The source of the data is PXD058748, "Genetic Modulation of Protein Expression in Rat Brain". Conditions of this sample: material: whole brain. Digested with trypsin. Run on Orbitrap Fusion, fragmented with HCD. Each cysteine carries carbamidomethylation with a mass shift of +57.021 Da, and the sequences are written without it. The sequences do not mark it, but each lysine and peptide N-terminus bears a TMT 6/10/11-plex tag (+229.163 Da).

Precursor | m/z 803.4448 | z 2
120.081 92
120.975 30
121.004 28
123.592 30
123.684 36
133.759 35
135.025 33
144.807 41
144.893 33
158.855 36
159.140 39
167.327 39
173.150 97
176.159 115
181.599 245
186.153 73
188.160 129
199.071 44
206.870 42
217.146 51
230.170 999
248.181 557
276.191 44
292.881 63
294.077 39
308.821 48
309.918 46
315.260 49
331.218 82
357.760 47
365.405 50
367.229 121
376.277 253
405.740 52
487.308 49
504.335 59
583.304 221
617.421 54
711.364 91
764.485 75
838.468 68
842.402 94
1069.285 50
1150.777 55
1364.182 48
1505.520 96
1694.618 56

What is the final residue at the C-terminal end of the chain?
Lysine, K.

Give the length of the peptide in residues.
Residues: 9.

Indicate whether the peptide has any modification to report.
No reportable modification.

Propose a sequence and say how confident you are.
HTDQMFLQK (secure, 99%)

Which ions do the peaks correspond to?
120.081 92 imm(F)
120.975 30 n/a
121.004 28 n/a
123.592 30 n/a
123.684 36 n/a
133.759 35 n/a
135.025 33 n/a
144.807 41 n/a
144.893 33 n/a
158.855 36 n/a
159.140 39 n/a
167.327 39 n/a
173.150 97 n/a
176.159 115 n/a
181.599 245 n/a
186.153 73 n/a
188.160 129 n/a
199.071 44 n/a
206.870 42 n/a
217.146 51 n/a
230.170 999 intact tag
248.181 557 n/a
276.191 44 n/a
292.881 63 n/a
294.077 39 n/a
308.821 48 n/a
309.918 46 n/a
315.260 49 n/a
331.218 82 n/a
357.760 47 n/a
365.405 50 n/a
367.229 121 b1
376.277 253 y1
405.740 52 n/a
487.308 49 y2-NH3
504.335 59 y2
583.304 221 b3
617.421 54 y3
711.364 91 b4
764.485 75 y4
838.468 68 n/a
842.402 94 b5
1069.285 50 n/a
1150.777 55 n/a
1364.182 48 n/a
1505.520 96 n/a
1694.618 56 n/a

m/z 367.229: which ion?
Ion: b1. m/z: 367.229. Corresponds to the first residue (H), charge 1+.